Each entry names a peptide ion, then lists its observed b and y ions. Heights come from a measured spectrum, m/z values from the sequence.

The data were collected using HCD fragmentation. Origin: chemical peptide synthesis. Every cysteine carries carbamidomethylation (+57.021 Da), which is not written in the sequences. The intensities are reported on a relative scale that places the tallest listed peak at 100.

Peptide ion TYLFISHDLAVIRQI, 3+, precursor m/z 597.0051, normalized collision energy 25
	132.102 [2%] y1
	265.118 [33%] b2
	314.711 [3%] y5++
	378.202 [8%] b3
	416.262 [6%] y3
	489.240 [3%] b8++
	525.271 [2%] b4
	529.346 [12%] y4
	532.814 [3%] y9++
	545.782 [2%] b9++
	576.330 [10%] y10++
	581.301 [2%] b10++
	628.414 [10%] y5
	632.872 [14%] y11++
	699.451 [9%] y6
	706.406 [47%] y12++
	762.948 [100%] y13++
	812.535 [3%] y7
	829.457 [2%] b14++
	844.480 [5%] y14++
	927.562 [3%] y8
	977.473 [2%] b8
	1064.621 [1%] y9
	1090.557 [2%] b9
	1151.653 [2%] y10
	1161.594 [4%] b10

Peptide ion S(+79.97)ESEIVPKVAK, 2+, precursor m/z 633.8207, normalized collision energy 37
	147.113 [15%] y1
	218.150 [24%] y2
	297.048 [7%] b2
	317.218 [22%] y3
	384.080 [5%] b3
	445.313 [9%] y4
	513.123 [3%] b4
	542.366 [100%] y5
	641.434 [40%] y6
	754.519 [25%] y7
	883.561 [9%] y8
	970.593 [8%] y9

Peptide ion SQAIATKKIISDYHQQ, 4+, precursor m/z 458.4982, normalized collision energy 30
	147.076 [61%] y1
	216.098 [100%] b2
	275.135 [22%] y2
	287.135 [39%] b3
	389.162 [3%] y6++
	400.219 [7%] b4
	412.194 [29%] y3
	454.245 [13%] y11+++
	477.925 [20%] y12+++
	515.619 [17%] y13+++
	519.619 [5%] b14+++
	539.298 [53%] y14+++
	566.293 [12%] y9++
	575.257 [52%] y4
	628.864 [6%] b12++
	630.341 [18%] y10++
	680.865 [25%] y11++
	690.284 [30%] y5
	700.399 [7%] b7
	716.383 [94%] y12++
	772.925 [7%] y13++
	777.316 [70%] y6
	778.925 [5%] b14++
	828.494 [4%] b8
	890.400 [25%] y7
	1003.484 [13%] y8
	1131.579 [6%] y9

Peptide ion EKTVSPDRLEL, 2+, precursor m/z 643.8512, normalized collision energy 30
	132.102 [11%] y1
	258.145 [28%] b2
	261.145 [4%] y2
	359.193 [22%] b3
	415.224 [34%] y7++
	458.261 [9%] b4
	513.783 [2%] b9++
	530.330 [10%] y4
	545.293 [5%] b5
	578.304 [15%] b10++
	579.330 [17%] y10++
	742.409 [62%] y6
	829.441 [100%] y7
	913.474 [3%] b8
	928.510 [47%] y8
	1029.557 [83%] y9

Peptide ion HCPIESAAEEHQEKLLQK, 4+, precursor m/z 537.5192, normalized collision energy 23
	147.113 [7%] y1
	254.620 [14%] b4++
	298.097 [14%] b2
	319.142 [14%] b5++
	362.658 [11%] b6++
	398.176 [4%] b7++
	451.577 [21%] y11+++
	475.256 [14%] y12+++
	504.267 [36%] y13+++
	508.234 [54%] b4
	547.281 [7%] y14+++
	576.822 [14%] y9++
	617.327 [7%] y16+++
	637.276 [36%] b5
	641.344 [39%] y10++
	670.670 [7%] y17+++
	676.862 [96%] y11++
	712.381 [50%] y12++
	724.308 [14%] b6
	755.897 [100%] y13++
	795.345 [11%] b7
	820.418 [32%] y14++

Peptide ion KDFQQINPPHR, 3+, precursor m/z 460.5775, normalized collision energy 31
	175.119 [15%] y1
	205.119 [3%] y3++
	244.129 [4%] b2
	253.645 [24%] y4++
	260.132 [7%] b4++
	310.667 [2%] y5++
	312.178 [5%] y2
	324.161 [5%] b5++
	391.198 [7%] b3
	409.231 [36%] y3
	506.283 [100%] y4
	519.256 [15%] b4
	603.307 [6%] b10++
	620.326 [43%] y5
	647.315 [30%] b5
	733.410 [7%] y6
	760.399 [10%] b6
	861.469 [1%] y7
	874.442 [4%] b7

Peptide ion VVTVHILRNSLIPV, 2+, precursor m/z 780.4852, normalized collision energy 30
	199.144 [4%] b2
	215.139 [100%] y2
	300.192 [5%] b3
	328.223 [4%] y3
	516.819 [3%] b9++
	536.319 [5%] b5
	560.335 [38%] b10++
	616.877 [27%] b11++
	649.403 [3%] b6
	673.419 [18%] b12++
	721.946 [1%] b13++
	798.483 [2%] y7
	911.567 [5%] y8
	918.588 [1%] b8
	1024.651 [4%] y9
	1119.663 [2%] b10
	1161.710 [8%] y10
	1232.747 [15%] b11
	1345.831 [38%] b12
	1361.826 [2%] y12

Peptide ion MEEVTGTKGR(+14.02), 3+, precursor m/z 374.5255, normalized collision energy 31
	189.135 [15%] y1
	238.153 [4%] y4++
	246.156 [22%] y2
	261.090 [6%] b2
	266.664 [16%] y5++
	317.188 [52%] y6++
	366.722 [20%] y7++
	374.251 [23%] y3
	390.133 [2%] b3
	431.243 [12%] y8++
	475.299 [15%] y4
	495.764 [6%] y9++
	532.320 [63%] y5
	633.368 [100%] y6
	732.436 [25%] y7
	861.479 [2%] y8

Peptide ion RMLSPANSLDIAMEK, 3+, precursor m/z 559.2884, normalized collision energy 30
	147.113 [15%] y1
	201.120 [10%] b3++
	244.636 [2%] b4++
	276.155 [10%] y2
	293.163 [7%] b5++
	328.681 [3%] b6++
	385.703 [2%] b7++
	401.233 [11%] b3
	407.196 [16%] y3
	429.219 [22%] b8++
	478.233 [29%] y4
	488.265 [76%] b4
	591.317 [24%] y5
	656.355 [72%] b6
	706.344 [100%] y6
	770.398 [32%] b7
	819.428 [28%] y7
	857.430 [26%] b8
	906.460 [31%] y8
	1020.503 [17%] y9
	1085.541 [5%] b10

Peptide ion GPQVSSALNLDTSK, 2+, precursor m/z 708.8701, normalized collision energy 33
	147.113 [10%] y1
	155.081 [18%] b2
	234.145 [9%] y2
	283.140 [58%] b3
	335.193 [22%] y3
	382.208 [19%] b4
	450.219 [24%] y4
	469.241 [7%] b5
	563.304 [15%] y5
	677.346 [32%] y6
	790.430 [26%] y7
	861.468 [23%] y8
	948.500 [40%] y9
	1035.532 [100%] y10
	1134.600 [46%] y11
	1262.659 [10%] y12

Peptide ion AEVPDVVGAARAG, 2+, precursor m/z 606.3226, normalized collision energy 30
	201.087 [75%] b2
	300.155 [15%] b3
	303.178 [2%] y3
	374.215 [5%] y4
	445.252 [6%] y5
	456.749 [93%] y10++
	502.273 [51%] y6
	506.283 [20%] y11++
	512.235 [4%] b5
	601.342 [41%] y7
	611.304 [5%] b6
	700.410 [20%] y8
	710.372 [1%] b7
	815.437 [14%] y9
	912.490 [100%] y10
	1011.558 [5%] y11

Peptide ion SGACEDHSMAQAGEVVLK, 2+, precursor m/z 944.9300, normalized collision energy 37
	145.061 [15%] b2
	147.113 [92%] y1
	216.098 [19%] b3
	260.197 [100%] y2
	359.265 [39%] y3
	376.129 [13%] b4
	458.334 [16%] y4
	488.168 [4%] b9++
	505.171 [6%] b5
	523.687 [15%] b10++
	587.716 [40%] b11++
	620.198 [12%] b6
	623.235 [32%] b12++
	644.398 [10%] y6
	651.746 [26%] b13++
	715.435 [10%] y7
	716.267 [8%] b14++
	757.257 [49%] b7
	844.289 [49%] b8
	914.531 [6%] y9
	975.329 [42%] b9
	1045.571 [5%] y10
	1046.367 [78%] b10
	1132.603 [9%] y11
	1174.425 [71%] b11
	1245.462 [27%] b12
	1269.662 [6%] y12
	1302.484 [21%] b13
	1431.526 [53%] b14
	1530.595 [16%] b15

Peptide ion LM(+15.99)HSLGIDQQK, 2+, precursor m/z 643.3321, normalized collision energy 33
	147.113 [22%] y1
	261.127 [18%] b2
	275.171 [13%] y2
	316.174 [6%] y5++
	398.186 [14%] b3
	403.230 [15%] y3
	442.221 [4%] b8++
	485.218 [17%] b4
	506.250 [1%] b9++
	513.272 [100%] y9++
	518.257 [26%] y4
	586.790 [19%] y10++
	598.302 [8%] b5
	631.341 [8%] y5
	655.323 [12%] b6
	688.362 [46%] y6
	768.407 [8%] b7
	801.446 [45%] y7
	883.434 [9%] b8
	888.479 [68%] y8
	1011.493 [4%] b9
	1025.537 [49%] y9
	1139.551 [3%] b10